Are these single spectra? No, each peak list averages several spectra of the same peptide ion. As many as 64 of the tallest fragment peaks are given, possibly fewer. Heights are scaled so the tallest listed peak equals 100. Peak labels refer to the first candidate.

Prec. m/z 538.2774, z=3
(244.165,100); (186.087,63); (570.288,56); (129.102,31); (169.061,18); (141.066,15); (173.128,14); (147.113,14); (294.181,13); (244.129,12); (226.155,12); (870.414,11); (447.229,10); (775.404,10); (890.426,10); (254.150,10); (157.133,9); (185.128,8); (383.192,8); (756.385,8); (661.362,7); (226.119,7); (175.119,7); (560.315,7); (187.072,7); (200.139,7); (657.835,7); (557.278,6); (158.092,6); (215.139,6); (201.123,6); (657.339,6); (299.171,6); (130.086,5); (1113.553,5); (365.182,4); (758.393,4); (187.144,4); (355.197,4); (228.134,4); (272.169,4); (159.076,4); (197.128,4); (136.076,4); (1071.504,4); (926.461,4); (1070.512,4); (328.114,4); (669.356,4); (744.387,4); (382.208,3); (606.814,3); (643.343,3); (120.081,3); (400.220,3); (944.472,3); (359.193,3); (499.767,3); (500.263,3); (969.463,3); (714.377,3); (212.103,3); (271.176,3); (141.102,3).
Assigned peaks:
147.113 y1
244.165 y2
359.193 y3
570.288 y5
669.356 y6
756.385 y7
499.767 y9^2
1113.553 y10
557.278 y10^2
606.814 y11^2
657.339 y12^2
187.072 b2
944.472 b9
129.102 y1-H2O
130.086 y1-NH3
226.155 y2-H2O
169.061 b2-H2O
383.192 b4-H2O
926.461 b9-H2O
159.076 a2
173.128 internal-TV-CO
187.144 internal-IT-CO
197.128 internal-VP
201.123 internal-TV
212.103 internal-PN
215.139 internal-IT
244.129 internal-N[+0.9840]K
500.263 y9^2 M+1
657.835 y12^2 M+1
Best candidate: AN[+0.9840]ITVN[+0.9840]KNSVPNDPK
Posterior probability: 70%
Runners-up: ANITVN[+0.9840]KN[+0.9840]SVPNDPK [30%]
Source protein: Serine hydroxymethyltransferase (glyA, P0A825)
Residues: 340-354

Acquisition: Organism: Escherichia coli. Which fragmentation method? HCD.